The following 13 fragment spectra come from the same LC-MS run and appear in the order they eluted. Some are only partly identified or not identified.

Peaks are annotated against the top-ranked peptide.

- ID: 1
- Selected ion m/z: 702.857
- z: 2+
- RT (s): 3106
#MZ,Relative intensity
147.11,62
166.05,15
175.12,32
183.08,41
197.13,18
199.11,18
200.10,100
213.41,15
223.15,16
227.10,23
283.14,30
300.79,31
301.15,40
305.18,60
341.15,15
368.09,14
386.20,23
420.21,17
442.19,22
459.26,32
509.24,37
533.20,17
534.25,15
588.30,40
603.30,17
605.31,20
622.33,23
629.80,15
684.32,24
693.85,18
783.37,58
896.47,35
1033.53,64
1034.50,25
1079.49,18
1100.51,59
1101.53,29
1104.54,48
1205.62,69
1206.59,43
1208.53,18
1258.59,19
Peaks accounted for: b2 200.10, y11 1205.62, y9 1033.53, y1 147.11, y3 305.18, y7 783.37, y10 1104.54, b2-17 183.08, b3 301.15, b5 509.24, y8 896.47, b3-18 283.14, y6 684.32, b6 622.33, y4 442.19, b6-17 605.31, b12 1258.59, precursor-18(2+) 693.85, b12(2+) 629.80
Candidates, best first:
1) AQTAHIVLEDGTK + a sodium ion in place of a proton (+21.982 Da) (site open): 90%
Precursor neutral mass: 1403.699 Da

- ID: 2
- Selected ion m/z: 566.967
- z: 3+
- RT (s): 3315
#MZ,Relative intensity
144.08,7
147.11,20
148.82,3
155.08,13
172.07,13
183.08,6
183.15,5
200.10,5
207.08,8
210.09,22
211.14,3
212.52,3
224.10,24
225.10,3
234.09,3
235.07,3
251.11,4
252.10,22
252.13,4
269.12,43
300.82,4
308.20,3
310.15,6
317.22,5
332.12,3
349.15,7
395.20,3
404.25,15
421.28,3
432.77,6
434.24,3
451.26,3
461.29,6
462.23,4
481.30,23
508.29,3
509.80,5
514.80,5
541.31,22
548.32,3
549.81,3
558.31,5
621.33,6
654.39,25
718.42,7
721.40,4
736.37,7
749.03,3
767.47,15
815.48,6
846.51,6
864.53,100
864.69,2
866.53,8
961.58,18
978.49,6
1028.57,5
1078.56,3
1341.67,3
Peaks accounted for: y1 147.11, y6 736.37, b2-17 183.08, y5 621.33, y8 978.49, b2 200.10, b7 721.40, b10 1078.56
Candidates, best first:
1) AQTAHIVLEDGTK[Carbamidomethyl]MK: 35%
2) other: 65%
Precursor neutral mass: 1697.879 Da

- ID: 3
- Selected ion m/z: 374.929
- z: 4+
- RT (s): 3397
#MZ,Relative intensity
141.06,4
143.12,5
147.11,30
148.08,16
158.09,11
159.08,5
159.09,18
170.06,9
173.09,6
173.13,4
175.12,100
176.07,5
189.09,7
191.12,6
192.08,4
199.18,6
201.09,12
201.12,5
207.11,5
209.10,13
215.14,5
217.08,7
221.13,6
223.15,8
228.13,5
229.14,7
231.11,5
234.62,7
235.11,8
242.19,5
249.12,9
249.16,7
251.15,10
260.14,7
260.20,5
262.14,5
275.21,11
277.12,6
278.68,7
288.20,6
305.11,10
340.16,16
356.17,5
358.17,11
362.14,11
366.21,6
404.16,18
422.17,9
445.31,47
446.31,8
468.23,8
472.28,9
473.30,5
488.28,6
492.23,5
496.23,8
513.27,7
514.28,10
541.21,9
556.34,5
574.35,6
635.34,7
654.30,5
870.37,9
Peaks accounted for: -
Candidates, best first: no peptide assigned
Precursor neutral mass: 1495.687 Da

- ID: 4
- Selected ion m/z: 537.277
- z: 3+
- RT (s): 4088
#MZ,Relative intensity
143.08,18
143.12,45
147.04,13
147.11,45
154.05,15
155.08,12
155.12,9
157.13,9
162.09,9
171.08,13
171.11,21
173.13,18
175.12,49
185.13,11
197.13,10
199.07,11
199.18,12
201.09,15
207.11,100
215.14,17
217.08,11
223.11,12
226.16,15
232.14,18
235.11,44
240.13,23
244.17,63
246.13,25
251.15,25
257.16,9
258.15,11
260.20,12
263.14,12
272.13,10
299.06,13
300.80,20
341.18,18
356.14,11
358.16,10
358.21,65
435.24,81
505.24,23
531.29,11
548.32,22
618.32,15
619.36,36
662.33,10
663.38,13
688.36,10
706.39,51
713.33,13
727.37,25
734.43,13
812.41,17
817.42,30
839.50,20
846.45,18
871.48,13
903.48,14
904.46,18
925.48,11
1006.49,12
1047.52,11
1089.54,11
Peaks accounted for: a2 207.11, y3 358.21, y2 244.17, y1 147.11, b2 235.11, y3-17 341.18, y6 812.41, y2-18 226.16, y5 713.33, y7 925.48, y11(2+) 688.36, internal-AAE 272.13
Candidates, best first:
1) YAAELHLVHW[Dioxidation]NPK: 90%
Monoisotopic mass: 1608.8049 Da
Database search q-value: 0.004
Precursor neutral mass: 1608.809 Da

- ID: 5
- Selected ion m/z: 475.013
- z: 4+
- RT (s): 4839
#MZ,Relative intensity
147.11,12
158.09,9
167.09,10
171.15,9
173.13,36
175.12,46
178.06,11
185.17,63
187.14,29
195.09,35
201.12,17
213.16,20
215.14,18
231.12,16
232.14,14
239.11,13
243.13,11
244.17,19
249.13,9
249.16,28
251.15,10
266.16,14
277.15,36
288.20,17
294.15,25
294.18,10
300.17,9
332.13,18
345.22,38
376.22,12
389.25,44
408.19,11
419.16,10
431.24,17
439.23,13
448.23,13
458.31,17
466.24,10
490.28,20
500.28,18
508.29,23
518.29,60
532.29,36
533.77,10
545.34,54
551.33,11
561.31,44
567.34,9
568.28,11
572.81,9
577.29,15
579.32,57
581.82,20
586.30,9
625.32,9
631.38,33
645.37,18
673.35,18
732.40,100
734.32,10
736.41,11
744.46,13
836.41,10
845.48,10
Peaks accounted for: y4 518.29, y1 175.12, y3 389.25, y5 631.38, b4 508.29, b4-18 490.28, y10(2+) 581.82, y4-18 500.28, internal-PD[Dehydrated]H 332.13, y2 288.20, b10(2+) 577.29, b2 266.16, y6 744.46, b10-18(2+) 568.28, b9(2+) 533.77, b2-17 249.13, y1-17 158.09, b11-17(2+) 625.32, y10-18(2+) 572.81
Candidates, best first:
1) KHLEINPD[Dehydrated]HSIIETLR: 75%
2) KHLEINPDHS[Dehydrated]IIETLR: 10%
3) other: 15%
Precursor neutral mass: 1896.023 Da

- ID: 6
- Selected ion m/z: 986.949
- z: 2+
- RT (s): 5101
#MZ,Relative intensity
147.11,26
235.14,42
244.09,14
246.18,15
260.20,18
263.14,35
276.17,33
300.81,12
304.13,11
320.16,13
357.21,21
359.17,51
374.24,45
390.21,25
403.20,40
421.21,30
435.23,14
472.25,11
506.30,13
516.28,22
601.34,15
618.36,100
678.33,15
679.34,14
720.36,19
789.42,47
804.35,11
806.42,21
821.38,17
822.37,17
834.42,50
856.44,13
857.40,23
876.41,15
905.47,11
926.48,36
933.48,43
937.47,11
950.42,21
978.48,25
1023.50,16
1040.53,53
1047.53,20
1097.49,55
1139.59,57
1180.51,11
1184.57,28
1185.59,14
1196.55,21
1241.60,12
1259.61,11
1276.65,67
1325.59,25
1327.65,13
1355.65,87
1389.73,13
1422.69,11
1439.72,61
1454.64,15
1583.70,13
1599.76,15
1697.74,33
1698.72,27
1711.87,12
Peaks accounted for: y8 1097.49, b2 276.17, y13 1697.74, y1 147.11, b3 390.21, y10 1325.59, y9 1196.55, y3-18 357.21, y7 950.42, y6 821.38, b8 1023.50, y2 246.18, b7 876.41, y11 1454.64, y12 1583.70, y6-17 804.35
Candidates, best first:
1) FKNEEEVFEW[Dioxidation]NNEVK: 85%
2) other: 15%
Monoisotopic mass: 1971.8850 Da
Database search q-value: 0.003
Precursor neutral mass: 1971.883 Da

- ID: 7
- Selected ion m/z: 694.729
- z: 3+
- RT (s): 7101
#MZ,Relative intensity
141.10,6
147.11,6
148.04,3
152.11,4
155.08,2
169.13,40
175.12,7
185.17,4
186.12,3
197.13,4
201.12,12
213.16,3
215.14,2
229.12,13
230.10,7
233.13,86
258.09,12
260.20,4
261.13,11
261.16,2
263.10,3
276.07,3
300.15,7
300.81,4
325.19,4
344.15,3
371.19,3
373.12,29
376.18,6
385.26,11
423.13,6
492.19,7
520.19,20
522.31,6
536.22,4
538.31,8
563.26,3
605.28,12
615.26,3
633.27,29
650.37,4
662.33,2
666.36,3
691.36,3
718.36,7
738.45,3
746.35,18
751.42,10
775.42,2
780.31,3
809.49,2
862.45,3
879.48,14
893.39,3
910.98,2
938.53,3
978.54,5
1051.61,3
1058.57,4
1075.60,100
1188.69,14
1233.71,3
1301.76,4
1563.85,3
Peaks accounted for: b2 229.12, a2 201.12, b3 300.15, y1 147.11, y2 260.20, y8 938.53, y6 738.45, y9 1051.61, b4 371.19, y7 809.49
Candidates, best first:
1) VEAAVGKDLFLEAHEVILK selected as M+1: 90%
Monoisotopic mass: 2080.1568 Da
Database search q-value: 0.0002
Precursor neutral mass: 2081.165 Da (M+1 peak)

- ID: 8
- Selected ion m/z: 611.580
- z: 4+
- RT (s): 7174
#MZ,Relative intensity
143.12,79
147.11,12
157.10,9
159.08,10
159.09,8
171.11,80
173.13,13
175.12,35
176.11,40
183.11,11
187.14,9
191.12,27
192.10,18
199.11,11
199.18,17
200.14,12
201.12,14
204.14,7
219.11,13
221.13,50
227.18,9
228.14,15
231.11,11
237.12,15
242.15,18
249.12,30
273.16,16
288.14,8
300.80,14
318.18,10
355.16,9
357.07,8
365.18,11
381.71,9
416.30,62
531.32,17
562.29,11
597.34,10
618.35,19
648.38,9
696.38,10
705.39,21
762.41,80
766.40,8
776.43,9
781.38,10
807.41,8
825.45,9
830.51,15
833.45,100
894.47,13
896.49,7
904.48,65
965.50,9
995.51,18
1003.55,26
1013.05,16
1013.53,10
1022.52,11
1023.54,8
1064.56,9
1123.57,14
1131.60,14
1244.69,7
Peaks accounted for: y8 833.45, y7 762.41, b2 171.11, a2 143.12, y9 904.48, y3 416.30, internal-FT-28 221.13, y1 175.12, internal-FT 249.12, internal-AF-28 191.12, y10 1003.55, y6 705.39, y5 618.35, internal-IQ 242.15, y4 531.32, internal-LI-28 199.18, y20(2+) 1013.05, internal-QV 228.14, y11 1131.60, internal-AF 219.11, y3-17(2+) 200.14, b3 318.18, internal-TG 159.08, internal-LI 227.18, y7(2+) 381.71, y15(2+) 776.43, internal-VG 157.10, y12 1244.69
Candidates, best first:
1) VAFTGSTEVGHLIQVAAGSSN[Deamidated]LKR: 98%
Monoisotopic mass: 2442.2867 Da
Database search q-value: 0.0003
Precursor neutral mass: 2442.291 Da

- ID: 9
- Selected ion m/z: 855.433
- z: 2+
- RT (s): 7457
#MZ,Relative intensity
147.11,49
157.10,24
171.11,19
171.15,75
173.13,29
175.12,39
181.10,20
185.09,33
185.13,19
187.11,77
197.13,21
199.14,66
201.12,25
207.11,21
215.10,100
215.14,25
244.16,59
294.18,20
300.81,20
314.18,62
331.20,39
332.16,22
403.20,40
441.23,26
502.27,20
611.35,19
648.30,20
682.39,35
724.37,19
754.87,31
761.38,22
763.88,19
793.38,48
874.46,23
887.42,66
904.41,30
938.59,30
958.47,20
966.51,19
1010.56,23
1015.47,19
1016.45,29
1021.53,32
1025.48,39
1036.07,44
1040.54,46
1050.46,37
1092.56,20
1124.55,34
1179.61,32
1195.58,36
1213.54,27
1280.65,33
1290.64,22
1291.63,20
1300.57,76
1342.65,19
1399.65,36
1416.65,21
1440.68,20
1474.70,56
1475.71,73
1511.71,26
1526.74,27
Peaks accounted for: a2 171.15, b2 199.14, y1 147.11, y3 331.20, y11 1280.65, y8 1021.53, y10 1179.61, y13 1511.71, y7 874.46, y6 761.38, y8-18(2+) 502.27, y12 1440.68, y9 1092.56, y5 648.30
Candidates, best first:
1) VVAC[Carbamidomethyl]TSAFLLW[Oxidation]DPSK: 75%
2) other: 25%
Precursor neutral mass: 1708.851 Da

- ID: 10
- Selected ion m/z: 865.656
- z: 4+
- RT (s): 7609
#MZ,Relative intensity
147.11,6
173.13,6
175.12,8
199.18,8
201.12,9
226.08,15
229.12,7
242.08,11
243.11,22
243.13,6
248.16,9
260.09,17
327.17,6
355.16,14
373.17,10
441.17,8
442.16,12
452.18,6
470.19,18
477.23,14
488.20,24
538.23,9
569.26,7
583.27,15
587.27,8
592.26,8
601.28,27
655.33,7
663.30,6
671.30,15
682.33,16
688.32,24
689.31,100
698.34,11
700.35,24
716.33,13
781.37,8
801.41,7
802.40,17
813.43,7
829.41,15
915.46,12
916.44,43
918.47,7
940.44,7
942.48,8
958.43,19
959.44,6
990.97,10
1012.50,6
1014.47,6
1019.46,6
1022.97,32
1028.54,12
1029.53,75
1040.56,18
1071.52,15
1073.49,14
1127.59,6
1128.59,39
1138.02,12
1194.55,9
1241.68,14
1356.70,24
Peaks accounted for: y17(2+) 1022.97, b2 243.11, b9 958.43, b2-17 226.08, b10 1071.52, y18(2+) 1073.49, y19(2+) 1138.02, y17-64(2+) 990.97, y4 538.23, y20(2+) 1194.55, y1 175.12, y8 1019.46
Candidates, best first:
1) NQPGSTLMEILETPATEQQELEHTKDM[Oxidation]ESR selected as M+1: 90%
Monoisotopic mass: 3457.5977 Da
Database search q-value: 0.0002
Precursor neutral mass: 3458.595 Da (M+1 peak)

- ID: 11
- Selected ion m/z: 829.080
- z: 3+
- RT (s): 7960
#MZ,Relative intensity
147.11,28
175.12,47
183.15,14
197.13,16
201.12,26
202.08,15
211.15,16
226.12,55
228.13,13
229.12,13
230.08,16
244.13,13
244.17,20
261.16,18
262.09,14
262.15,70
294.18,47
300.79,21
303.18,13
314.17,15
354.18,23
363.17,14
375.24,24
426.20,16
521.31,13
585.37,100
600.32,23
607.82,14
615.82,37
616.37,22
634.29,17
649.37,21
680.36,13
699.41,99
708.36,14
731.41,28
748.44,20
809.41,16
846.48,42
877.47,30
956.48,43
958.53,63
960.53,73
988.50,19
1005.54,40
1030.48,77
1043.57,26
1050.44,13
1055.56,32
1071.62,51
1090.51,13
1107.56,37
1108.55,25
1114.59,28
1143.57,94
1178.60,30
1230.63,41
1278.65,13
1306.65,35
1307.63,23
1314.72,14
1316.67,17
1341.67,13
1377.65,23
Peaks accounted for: y5 585.37, y6 699.41, b10 1143.57, b9 1030.48, y8 960.53, y2 262.15, y1 175.12, y7 846.48, y9 1107.56, b11 1306.65, y10 1178.60, y9-64 1043.57, internal-IS 201.12, y3 375.24, b12 1377.65, b5 600.32, internal-PL 211.15, internal-PL-28 183.15, internal-M[Oxidation]N 262.09, y11 1341.67, internal-EV 229.12
Candidates, best first:
1) KGWEVVESDLYAM[Oxidation]NFNPLISR selected as M+1: 99%
Monoisotopic mass: 2483.2155 Da
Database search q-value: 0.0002
Precursor neutral mass: 2484.218 Da (M+1 peak)

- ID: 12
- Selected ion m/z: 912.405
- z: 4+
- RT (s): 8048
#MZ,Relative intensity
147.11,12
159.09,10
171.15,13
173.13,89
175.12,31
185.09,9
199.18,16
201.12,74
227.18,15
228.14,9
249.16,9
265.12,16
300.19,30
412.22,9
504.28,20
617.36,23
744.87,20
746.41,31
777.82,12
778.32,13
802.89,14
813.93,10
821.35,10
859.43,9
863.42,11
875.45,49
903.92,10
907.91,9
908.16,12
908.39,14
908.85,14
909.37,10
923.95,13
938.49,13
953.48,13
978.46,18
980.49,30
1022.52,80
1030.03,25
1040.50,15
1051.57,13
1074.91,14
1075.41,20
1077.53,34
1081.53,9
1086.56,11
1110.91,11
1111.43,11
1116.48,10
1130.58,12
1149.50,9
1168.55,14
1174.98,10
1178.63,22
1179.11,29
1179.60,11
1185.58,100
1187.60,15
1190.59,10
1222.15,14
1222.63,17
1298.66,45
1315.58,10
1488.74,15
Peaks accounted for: y9 1185.58, a2 173.13, y8 1022.52, b2 201.12, y7 875.45, y10 1298.66, y1 175.12, y6 746.41, b3 300.19, y5 617.36, y4 504.28, y9-17 1168.55, precursor-17(4+) 908.16, b20(2+) 1174.98, y27(3+) 1116.48, precursor-18(4+) 907.91, y28(3+) 1149.50
Candidates, best first:
1) TVVVNC[Carbamidomethyl]NPETVSTDFDEC[Carbamidomethyl]DKLYFEELSLER plus a potassium ion in place of a proton (+37.956 Da), site not determined: 40%
2) other: 60%
Precursor neutral mass: 3645.591 Da

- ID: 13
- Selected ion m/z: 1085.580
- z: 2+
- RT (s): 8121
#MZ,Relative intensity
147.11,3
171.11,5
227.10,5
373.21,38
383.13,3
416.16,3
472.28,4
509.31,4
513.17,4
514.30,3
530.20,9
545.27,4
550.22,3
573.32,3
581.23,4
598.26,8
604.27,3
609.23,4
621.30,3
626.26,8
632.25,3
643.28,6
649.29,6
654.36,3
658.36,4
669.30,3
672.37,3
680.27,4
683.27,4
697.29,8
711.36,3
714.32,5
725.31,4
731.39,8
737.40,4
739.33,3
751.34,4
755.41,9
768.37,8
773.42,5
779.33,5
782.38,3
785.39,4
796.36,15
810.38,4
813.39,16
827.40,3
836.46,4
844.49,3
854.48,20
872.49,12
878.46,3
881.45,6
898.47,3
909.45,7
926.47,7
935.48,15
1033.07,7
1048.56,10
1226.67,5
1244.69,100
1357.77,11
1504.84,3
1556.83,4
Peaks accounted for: y12 1244.69, y3 373.21, b8 813.39, y9 935.48, b8-17 796.36, y13 1357.77, y10 1048.56, y7 731.39, b9-17 909.45, b9 926.47, b7-17 649.29, b2 171.11, internal-PE 227.10, y12-18 1226.67, a8 785.39, y4 472.28, y1 147.11, y8 878.46, a9 898.47, internal-D[Dehydrated]GNF 416.16, y14 1504.84, internal-ND[Dehydrated]GN 383.13, internal-PVLGF 514.30, y5 573.32
Candidates, best first:
1) VALND[Dehydrated]GNFIPVLGFGTTVPEK: 85%
2) other: 15%
Monoisotopic mass: 2169.1470 Da
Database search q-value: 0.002
Precursor neutral mass: 2169.145 Da

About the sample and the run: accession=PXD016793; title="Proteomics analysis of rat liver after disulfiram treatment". The material is from Rattus norvegicus. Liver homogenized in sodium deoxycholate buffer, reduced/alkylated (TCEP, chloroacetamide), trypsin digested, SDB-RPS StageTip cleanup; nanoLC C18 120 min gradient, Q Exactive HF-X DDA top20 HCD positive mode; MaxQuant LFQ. The sample: strain: Sprague-Dawley; material: liver; treatment: disulfiram; dose: 100 mg/kg body weight; medium: standard diet; time: 12 weeks. The proteins were cleaved with trypsin. Fragmentation method: HCD.